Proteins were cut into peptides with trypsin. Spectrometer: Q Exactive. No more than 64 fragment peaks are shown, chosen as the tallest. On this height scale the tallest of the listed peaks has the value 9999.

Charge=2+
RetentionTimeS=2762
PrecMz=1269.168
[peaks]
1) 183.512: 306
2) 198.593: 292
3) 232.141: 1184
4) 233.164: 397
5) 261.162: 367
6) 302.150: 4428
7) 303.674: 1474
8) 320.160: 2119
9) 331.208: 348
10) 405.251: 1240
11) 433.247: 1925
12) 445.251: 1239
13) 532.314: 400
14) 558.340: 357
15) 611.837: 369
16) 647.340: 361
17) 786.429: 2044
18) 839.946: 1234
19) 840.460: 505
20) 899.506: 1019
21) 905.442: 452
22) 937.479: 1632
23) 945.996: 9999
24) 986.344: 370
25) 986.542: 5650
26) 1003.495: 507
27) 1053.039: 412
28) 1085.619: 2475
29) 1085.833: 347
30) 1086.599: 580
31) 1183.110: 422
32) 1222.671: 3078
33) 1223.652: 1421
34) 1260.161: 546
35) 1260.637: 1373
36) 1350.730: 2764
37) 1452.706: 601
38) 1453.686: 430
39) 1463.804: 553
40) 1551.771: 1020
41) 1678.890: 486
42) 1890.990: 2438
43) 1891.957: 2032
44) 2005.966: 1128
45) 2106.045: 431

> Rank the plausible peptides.
ATFIVDPDNTIQHVSINNLNVGR (0.99)

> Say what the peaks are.
232.14 → y2
233.16 → internal-FI-CO
261.16 → internal-FI
302.15 → b3-H2O
320.16 → b3
331.21 → y3
405.25 → a4
433.25 → b4
445.25 → y4
532.31 → b5
558.34 → y5
611.84 → y11++
647.34 → b6
786.43 → y7
839.95 → y15++
899.51 → y8
937.48 → y17-NH3++
946.00 → y17++
986.54 → y9
1003.50 → y18++
1053.04 → y19++
1085.62 → y10
1183.11 → y21++
1222.67 → y11
1260.16 → parent-H2O++
1260.64 → parent-NH3++
1350.73 → y12
1452.71 → b13
1463.80 → y13
1551.77 → b14
1678.89 → y15
1890.99 → y17
2005.97 → y18

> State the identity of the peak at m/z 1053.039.
The peak at m/z 1053.039 is assigned to y19++, which represents the last 19 residues (VDPDNTIQHVSINNLNVGR), charge 2+.

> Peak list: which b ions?
b3, b4, b5, b6, b13 and b14.